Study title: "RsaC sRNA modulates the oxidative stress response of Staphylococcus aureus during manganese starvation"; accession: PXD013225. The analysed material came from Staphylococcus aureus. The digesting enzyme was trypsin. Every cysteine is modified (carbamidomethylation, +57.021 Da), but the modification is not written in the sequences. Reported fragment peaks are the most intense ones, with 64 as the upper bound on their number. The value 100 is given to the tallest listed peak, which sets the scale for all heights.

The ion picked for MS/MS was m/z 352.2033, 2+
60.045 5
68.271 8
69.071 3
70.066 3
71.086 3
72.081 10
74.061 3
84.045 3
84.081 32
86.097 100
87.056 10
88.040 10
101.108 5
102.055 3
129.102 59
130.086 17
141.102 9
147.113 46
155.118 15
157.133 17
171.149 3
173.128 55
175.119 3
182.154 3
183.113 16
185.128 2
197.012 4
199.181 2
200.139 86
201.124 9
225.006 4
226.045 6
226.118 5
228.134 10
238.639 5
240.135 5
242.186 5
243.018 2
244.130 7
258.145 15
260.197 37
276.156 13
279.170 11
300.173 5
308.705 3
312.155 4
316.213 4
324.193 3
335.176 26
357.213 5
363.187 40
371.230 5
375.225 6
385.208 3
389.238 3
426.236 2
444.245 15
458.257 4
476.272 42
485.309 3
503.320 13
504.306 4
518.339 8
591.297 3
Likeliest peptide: SLGEGIK
Conf.: 60%
Runners-up: other (confidence 40%)
Annotation:
60.045 5 a1
68.271 8 ?
69.071 3 ?
70.066 3 ?
71.086 3 ?
72.081 10 ?
74.061 3 ?
84.045 3 imm(E-H2O)
84.081 32 imm(K-NH3)
86.097 100 imm(L/I)
87.056 10 ?
88.040 10 ?
101.108 5 imm(K)
102.055 3 imm(E)
129.102 59 y1-H2O
130.086 17 y1-NH3
141.102 9 ?
147.113 46 y1
155.118 15 ?
157.133 17 ?
171.149 3 ?
173.128 55 a2
175.119 3 ?
182.154 3 ?
183.113 16 b2-H2O
185.128 2 ?
197.012 4 ?
199.181 2 ?
200.139 86 ?
201.124 9 b2
225.006 4 ?
226.045 6 ?
226.118 5 ?
228.134 10 ?
238.639 5 ?
240.135 5 b3-H2O
242.186 5 y2-H2O
243.018 2 ?
244.130 7 ?
258.145 15 b3
260.197 37 y2
276.156 13 ?
279.170 11 ?
300.173 5 y6-NH3++
308.705 3 ?
312.155 4 ?
316.213 4 ?
324.193 3 ?
335.176 26 ?
357.213 5 ?
363.187 40 ?
371.230 5 ?
375.225 6 ?
385.208 3 ?
389.238 3 ?
426.236 2 ?
444.245 15 ?
458.257 4 ?
476.272 42 ?
485.309 3 ?
503.320 13 ?
504.306 4 ?
518.339 8 ?
591.297 3 ?